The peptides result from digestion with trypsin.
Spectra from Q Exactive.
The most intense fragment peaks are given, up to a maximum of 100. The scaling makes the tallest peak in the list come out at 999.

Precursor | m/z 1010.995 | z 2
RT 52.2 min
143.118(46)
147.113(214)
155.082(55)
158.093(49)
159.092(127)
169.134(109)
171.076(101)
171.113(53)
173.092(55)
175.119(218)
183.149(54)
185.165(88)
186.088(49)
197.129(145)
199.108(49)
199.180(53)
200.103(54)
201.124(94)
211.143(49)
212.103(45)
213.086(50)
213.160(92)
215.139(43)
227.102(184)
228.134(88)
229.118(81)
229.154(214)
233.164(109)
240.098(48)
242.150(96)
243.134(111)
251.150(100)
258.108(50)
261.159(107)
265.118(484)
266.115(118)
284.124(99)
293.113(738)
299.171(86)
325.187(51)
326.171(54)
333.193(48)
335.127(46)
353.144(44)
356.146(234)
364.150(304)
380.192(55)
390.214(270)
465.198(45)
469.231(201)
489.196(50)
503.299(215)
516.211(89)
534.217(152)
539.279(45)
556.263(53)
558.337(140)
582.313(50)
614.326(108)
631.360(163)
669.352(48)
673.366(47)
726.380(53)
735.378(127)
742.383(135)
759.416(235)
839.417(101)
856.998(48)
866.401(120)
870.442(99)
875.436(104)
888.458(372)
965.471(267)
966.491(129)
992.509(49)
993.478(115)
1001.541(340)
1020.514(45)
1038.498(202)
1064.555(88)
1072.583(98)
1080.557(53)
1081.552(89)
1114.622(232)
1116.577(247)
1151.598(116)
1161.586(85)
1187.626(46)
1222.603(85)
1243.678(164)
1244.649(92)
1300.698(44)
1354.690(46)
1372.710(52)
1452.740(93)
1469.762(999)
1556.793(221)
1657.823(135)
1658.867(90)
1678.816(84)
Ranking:
  YEATSPEELLEQQIGWK (confidence 99%)
PTMs: none
Formula: C91H137N21O31
Theoretical neutral mass: 2019.9789 Da
Matched intensity: 57%
Bonds covered: 15 of 16
Precursor neutral mass: 2019.975 Da
Fragment matches: 143.118 is int(IG-CO), 147.113 is y1, 155.082 is int(AT-H2O), 159.092 is immonium W, 171.113 is int(IG), 173.092 is int(AT), 199.108 is int(PE-CO), 215.139 is int(EL-CO), 227.102 is int(PE), 240.098 is int(EQ-H2O), 242.150 is int(QI), 243.134 is int(EL), 258.108 is int(EQ), 265.118 is a2, 293.113 is b2, 299.171 is int(QIG), 333.193 is y2, 356.146 is int(PEE), 364.150 is b3, 390.214 is y3, 465.198 is b4, 469.231 is int(PEEL), 503.299 is y4, 534.217 is b5-H2O, 582.313 is int(PEELL), 614.326 is y5-NH3, 631.360 is y5, 726.380 is y12-H2O^2, 742.383 is y6-NH3, 759.416 is y6, 870.442 is y7-H2O, 888.458 is y7, 1001.541 is y8, 1114.622 is y9, 1243.678 is y10, 1354.690 is y11-H2O, 1372.710 is y11, 1452.740 is y12-NH3, 1469.762 is y12, 1556.793 is y13